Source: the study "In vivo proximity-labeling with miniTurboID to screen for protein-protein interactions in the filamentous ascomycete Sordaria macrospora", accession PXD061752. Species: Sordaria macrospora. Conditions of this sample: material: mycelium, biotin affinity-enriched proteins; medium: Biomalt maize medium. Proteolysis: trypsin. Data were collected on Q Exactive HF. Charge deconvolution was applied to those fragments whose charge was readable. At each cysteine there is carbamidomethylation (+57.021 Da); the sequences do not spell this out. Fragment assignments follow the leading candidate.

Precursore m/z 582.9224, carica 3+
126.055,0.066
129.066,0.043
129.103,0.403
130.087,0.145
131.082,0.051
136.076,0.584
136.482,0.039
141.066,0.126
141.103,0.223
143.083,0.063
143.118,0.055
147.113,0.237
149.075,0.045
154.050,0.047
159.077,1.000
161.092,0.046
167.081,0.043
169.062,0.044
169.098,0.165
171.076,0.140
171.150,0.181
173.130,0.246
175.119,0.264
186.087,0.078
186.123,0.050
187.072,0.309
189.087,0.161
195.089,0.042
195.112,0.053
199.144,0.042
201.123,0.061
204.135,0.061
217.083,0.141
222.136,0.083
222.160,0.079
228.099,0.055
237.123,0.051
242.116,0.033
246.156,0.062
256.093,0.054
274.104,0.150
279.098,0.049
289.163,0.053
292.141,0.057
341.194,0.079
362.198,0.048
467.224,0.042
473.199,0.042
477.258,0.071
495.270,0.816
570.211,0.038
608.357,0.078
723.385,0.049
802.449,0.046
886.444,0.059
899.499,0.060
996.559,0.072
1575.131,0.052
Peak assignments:
- y1-H2O, 129.103
- y1-NH3, 130.087
- immonium Y, 136.076
- y1, 147.113
- a2, 159.077
- b2-H2O, 169.062
- int. GQ, 186.087
- y2-H2O, 186.123
- b2, 187.072
- int. SE-CO, 189.087
- int. GH, 195.089
- y2, 204.135
- int. SE, 217.083
- b3-H2O, 256.093
- b3, 274.104
- int. YD, 279.098
- int. PGH, 292.141
- y3, 341.194
- y7++, 362.198
- y5, 495.270
- b6-H2O, 570.211
- y6, 608.357
- y7, 723.385
- y8, 886.444
Top hit: DASEGQDGTYDIPGHGK (confidence 0.99)
Formula: C72H107N21O30
Monoisotopic mass: 1745.7493 Da
Precursor error: -2.2 ppm
Explained intensity: 63%
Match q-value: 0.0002
Species: Sordaria macrospora
Measured neutral mass: 1745.745 Da
Order not fixed by the main ion series: D1-A2, E4-T9, P13-G14